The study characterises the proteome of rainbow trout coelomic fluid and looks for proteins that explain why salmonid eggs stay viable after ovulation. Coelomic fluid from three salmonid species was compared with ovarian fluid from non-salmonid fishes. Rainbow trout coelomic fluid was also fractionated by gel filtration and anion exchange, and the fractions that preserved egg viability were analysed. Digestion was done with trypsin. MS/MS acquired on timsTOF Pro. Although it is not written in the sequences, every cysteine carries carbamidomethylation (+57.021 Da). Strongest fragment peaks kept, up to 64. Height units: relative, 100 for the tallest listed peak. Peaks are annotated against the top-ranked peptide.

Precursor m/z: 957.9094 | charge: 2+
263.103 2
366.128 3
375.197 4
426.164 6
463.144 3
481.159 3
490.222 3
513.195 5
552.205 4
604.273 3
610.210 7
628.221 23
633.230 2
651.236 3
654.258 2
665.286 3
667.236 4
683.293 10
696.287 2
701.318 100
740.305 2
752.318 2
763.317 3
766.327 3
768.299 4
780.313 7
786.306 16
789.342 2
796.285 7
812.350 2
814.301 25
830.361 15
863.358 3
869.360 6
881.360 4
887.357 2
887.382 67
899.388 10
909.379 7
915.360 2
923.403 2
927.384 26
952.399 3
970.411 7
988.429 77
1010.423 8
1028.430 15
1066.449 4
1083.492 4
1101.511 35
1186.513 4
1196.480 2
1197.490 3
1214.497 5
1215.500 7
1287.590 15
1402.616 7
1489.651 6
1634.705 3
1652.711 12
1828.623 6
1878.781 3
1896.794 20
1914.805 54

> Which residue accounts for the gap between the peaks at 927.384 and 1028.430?
Taking the difference yields 101.046, in agreement with threonine (T), residue mass 101.048.

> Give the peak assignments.
* 375.197 = y4
* 490.222 = y5
* 701.318 = y7
* 830.361 = y8
* 887.382 = y9
* 988.429 = y10
* 1101.511 = y11
* 1287.590 = y12
* 1402.616 = y13
* 1489.651 = y14
* 1652.711 = y15
* 263.103 = b2
* 426.164 = b3
* 513.195 = b4
* 628.221 = b5
* 814.301 = b6
* 927.384 = b7
* 1028.430 = b8
* 1214.497 = b10
* 812.350 = y8-H2O
* 970.411 = y10-H2O
* 1083.492 = y11-H2O
* 1634.705 = y15-H2O
* 610.210 = b5-H2O
* 796.285 = b6-H2O
* 909.379 = b7-H2O
* 1010.423 = b8-H2O
* 1196.480 = b10-H2O
* 786.306 = a6
* 899.388 = a7
* 1914.805 = parent
* 366.128 = DYS internal
* 552.205 = YSDW internal
* 1197.490 = b10-H2O isotope
* 1215.500 = b10 isotope

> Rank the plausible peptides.
FDYSDWLTGEPNDNGGK
Assignment confidence: near certain, 99%